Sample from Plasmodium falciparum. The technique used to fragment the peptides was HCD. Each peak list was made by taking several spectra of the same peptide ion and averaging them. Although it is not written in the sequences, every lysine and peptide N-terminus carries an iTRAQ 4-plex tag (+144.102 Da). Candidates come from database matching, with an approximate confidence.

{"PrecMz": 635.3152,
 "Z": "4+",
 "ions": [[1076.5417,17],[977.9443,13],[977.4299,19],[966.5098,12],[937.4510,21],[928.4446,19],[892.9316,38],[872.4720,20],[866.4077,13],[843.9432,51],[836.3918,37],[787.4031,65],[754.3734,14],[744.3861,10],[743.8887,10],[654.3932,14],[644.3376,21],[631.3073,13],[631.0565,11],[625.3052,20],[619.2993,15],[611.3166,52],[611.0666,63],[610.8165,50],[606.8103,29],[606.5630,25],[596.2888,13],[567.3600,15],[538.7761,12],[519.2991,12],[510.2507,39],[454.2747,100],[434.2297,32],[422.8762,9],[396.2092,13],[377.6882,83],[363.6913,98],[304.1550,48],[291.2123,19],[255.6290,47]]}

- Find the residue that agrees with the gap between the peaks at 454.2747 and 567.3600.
  The gap comes to 113.0853. The residue that fits is leucine or isoleucine (L/I), residue mass 113.0841.

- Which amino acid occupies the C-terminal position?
  K (lysine).

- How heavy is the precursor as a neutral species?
  2537.232 Da, calculated as (m/z − 1.00728) × 4.

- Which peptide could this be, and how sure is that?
  NHNPFLSDKNFS[Phospho]DSIYK, probability 90%; NHNPFLSDKNFSDS[Phospho]IYK, probability 5%

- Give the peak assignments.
  b3++ at 255.63, y1 at 291.21, b4++ at 304.16, b5++ at 377.69, b2 at 396.21, b6++ at 434.23, y2 at 454.27, b3 at 510.25, y3 at 567.36, precursor-H3PO4++++ at 610.82, precursor-H3PO4++++ M+1 at 611.07, precursor-H3PO4++++ M+2 at 611.32, precursor-NH3++++ at 631.06, precursor-NH3++++ M+1 at 631.31, y4 at 654.39, y10-H3PO4++ at 743.89, y10-H3PO4++ M+1 at 744.39, b5 at 754.37, y11-H3PO4++ at 787.40, y11++ at 836.39, y12-H3PO4++ at 843.94, y12++ at 892.93, b7-NH3 at 937.45, b14-H2O++ at 977.43, b14-H2O++ M+1 at 977.94